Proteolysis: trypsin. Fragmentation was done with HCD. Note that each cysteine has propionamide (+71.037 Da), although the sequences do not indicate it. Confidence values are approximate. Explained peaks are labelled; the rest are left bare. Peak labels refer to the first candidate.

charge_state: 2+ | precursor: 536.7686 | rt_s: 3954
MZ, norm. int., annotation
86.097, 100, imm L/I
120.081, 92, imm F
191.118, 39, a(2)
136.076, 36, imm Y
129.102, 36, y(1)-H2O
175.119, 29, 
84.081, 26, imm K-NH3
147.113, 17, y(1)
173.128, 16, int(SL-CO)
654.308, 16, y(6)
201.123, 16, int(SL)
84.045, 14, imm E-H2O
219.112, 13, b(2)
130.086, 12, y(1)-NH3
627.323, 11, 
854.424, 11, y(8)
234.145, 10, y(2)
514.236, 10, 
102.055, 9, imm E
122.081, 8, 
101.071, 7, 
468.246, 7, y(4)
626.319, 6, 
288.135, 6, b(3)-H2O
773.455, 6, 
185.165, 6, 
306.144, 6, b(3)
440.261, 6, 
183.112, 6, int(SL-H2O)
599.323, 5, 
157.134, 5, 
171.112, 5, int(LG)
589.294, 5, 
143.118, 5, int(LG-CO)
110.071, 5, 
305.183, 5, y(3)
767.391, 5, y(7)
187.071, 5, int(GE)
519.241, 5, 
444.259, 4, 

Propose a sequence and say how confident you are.
AFSLGEYASK
How sure: near certain, 99%

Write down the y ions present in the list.
y1, y2, y3, y4, y6, y7 and y8.